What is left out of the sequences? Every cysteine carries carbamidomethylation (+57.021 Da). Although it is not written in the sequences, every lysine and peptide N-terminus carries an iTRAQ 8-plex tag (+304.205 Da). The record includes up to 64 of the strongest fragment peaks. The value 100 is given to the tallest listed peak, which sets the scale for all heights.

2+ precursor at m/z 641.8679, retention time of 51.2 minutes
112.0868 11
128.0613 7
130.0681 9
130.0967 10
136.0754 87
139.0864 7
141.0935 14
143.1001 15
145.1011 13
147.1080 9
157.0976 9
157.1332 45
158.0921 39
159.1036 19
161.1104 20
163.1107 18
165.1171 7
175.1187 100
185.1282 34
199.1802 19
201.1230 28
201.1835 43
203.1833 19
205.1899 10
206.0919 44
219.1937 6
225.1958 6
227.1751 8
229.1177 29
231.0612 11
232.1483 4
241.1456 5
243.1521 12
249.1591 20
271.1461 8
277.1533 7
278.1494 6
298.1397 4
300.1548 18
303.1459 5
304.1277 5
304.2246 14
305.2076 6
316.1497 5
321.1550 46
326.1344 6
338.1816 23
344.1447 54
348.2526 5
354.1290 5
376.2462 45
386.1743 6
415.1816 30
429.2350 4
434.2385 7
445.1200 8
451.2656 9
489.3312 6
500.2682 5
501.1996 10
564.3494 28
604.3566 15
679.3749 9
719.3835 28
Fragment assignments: {"imm. R-NH3": 112.0868, "imm. Y": 136.0754, "y1-NH3": 158.0921, "y1": 175.1187, "whole tag": 305.2076, "y2-NH3": 321.1550, "y2": 338.1816, "internal-LDD": 344.1447, "a1": 348.2526, "b1": 376.2462, "y3-NH3": 434.2385, "y3": 451.2656, "b2": 489.3312, "y4": 564.3494, "b3": 604.3566, "y5": 679.3749, "b4": 719.3835}
Matches:
1) ALDDIIYR: secure
PTMs: only the fixed ones
Calculated mass: 1281.7236 Da
Intensity explained: 45%
Cleavages seen: 7 of 7
Neutral mass: 1281.721 Da
Residues the ladder does not order: none

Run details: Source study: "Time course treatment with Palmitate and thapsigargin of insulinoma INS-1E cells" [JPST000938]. The sample under study is from Rattus rattus. Sample details: material: INS-1E insulinoma cells; strain: INS-1E. The digestion used trypsin. The measurements used LTQ Orbitrap Velos as the mass spectrometer and HCD for fragmentation.